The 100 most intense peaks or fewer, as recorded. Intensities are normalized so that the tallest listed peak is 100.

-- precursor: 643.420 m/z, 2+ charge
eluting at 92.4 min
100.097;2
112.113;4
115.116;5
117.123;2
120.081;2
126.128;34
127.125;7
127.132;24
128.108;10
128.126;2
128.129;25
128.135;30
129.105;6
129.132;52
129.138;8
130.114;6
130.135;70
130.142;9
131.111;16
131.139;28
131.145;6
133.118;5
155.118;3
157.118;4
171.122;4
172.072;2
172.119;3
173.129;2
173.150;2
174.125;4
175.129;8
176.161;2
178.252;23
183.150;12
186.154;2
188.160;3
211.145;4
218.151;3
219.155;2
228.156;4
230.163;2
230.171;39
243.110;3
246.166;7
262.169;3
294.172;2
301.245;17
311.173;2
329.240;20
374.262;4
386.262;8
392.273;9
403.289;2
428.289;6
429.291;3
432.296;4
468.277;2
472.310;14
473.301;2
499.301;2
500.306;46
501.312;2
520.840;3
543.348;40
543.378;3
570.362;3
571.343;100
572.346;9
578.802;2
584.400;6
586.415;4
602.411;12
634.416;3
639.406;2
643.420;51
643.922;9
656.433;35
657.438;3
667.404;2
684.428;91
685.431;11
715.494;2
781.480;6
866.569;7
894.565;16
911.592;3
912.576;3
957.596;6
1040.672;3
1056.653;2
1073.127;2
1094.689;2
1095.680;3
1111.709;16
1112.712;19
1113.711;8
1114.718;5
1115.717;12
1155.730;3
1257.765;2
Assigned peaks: 602.41 [y3 +P(ox)IK(tmt)] | 715.49 [y4 +L] | 957.60 [y7 +GNA] | 329.24 [b1 +(tmt)-V] | 386.26 [b2 +G] | 500.31 [b3 +N] | 571.34 [b4 +A] | 684.43 [b5 +L] | 584.40 [y3-H2O] | 667.40 [b5-NH3] | 301.25 [a1] | 472.31 [a3] | 543.35 [a4] | 656.43 [a5] | 634.42 [prec-H2O++] | 643.42 [prec++] | 172.07 [internal GN] | 243.11 [internal GNA] | 230.17 [cleaved tag] | 126.13 [reporter] | 127.13 [reporter] | 127.13 [reporter] | 128.13 [reporter] | 128.13 [reporter] | 128.14 [reporter] | 129.13 [reporter] | 129.14 [reporter] | 130.14 [reporter] | 130.14 [reporter] | 131.14 [reporter] | 131.15 [reporter] | 501.31 [b3 iso1] | 572.35 [b4 iso1] | 643.92 [prec++ iso1] | 657.44 [a5 iso1] | 685.43 [b5 iso1]
Top hit: (tmt)-VGNALP(ox)IK(tmt)
Reliability: uncertain
Also possible: n/a
Observed mass: 1284.825 Da

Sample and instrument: Source species: Desulfitobacterium hafniense DCB-2. Sample conditions: strain: DCB-2; material: cells; extract: OFF-Gel peptide fraction; fraction: 08. Protease used: trypsin. Instrument: Orbitrap Fusion Lumos (fragmentation by HCD).